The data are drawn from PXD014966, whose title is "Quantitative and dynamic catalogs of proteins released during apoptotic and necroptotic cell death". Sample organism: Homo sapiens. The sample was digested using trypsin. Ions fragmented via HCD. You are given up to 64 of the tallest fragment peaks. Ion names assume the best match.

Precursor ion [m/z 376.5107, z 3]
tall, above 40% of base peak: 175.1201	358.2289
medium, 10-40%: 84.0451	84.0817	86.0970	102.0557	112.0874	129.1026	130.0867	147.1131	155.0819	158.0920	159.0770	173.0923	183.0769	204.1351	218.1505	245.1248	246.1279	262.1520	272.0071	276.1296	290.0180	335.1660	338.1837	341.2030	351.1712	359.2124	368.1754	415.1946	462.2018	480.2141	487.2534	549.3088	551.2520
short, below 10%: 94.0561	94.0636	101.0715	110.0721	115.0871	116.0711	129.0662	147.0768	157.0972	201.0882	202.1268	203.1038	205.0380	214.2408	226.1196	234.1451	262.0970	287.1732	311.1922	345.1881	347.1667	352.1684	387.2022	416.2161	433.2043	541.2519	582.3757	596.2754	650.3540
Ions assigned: y1 +R at 175.12, y4 +HND at 541.25, y1-NH3 at 158.09, y7-NH3(2+) at 433.20, a2 at 147.08, imm Q-NH3 at 84.05, imm Q at 101.07, imm H at 110.07, imm R-NH3 at 112.09
Interpretation: SSAQNVHNDR 60%